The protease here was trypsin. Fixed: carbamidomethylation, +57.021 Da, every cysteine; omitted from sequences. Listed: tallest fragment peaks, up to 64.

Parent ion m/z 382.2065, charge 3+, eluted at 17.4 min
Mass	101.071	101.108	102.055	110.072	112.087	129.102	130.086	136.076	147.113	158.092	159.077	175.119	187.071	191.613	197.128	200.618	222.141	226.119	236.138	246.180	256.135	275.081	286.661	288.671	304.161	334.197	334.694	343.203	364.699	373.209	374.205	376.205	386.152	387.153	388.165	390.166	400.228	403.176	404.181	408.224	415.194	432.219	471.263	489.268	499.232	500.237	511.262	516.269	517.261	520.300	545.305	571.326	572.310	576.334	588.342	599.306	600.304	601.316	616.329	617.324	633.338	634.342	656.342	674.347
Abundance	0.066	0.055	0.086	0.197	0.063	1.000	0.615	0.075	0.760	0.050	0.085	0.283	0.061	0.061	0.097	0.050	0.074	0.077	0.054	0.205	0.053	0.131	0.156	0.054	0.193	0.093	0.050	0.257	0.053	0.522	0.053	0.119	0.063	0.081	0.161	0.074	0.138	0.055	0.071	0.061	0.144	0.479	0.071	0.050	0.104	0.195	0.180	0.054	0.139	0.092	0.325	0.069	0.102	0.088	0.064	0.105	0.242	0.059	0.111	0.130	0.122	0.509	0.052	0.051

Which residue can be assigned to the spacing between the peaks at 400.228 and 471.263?
The gap is 71.035, which matches alanine (A), residue mass 71.037.

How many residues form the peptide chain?
A total of 9 residues.

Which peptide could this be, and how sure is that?
  RKDAELQER (99%)

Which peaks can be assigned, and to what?
y1+ +R: 175.119
y2+ +E: 304.161
y3+ +Q: 432.219
y4+ +L: 545.305
y5+ +E: 674.347
b3+ +RKD: 400.228
b3++: 200.618
b4+ +A: 471.263
b4++: 236.138
b5+ +E: 600.304
y1-NH3+: 158.092
y3-NH3+: 415.194
y5-H2O+: 656.342
b3-H2O++: 191.613
a5+: 572.310
precursor-H2O+++: 376.205
int ELQE: 500.237
immonium Q: 101.071
immonium K: 101.108
immonium E: 102.055
immonium R-NH3: 112.087

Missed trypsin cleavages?
2; cleavage was missed after R1 and K2.

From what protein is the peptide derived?
cGMP-dependent protein kinase 2 (Prkg2, Q61410), residues 39 to 47.

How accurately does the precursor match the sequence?
Compared with the calculated m/z (382.2072), the error amounts to -1.7 ppm.

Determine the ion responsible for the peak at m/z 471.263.
m/z 471.263 is due to b4+, that is, the first 4 residues (RKDA), charge 1+.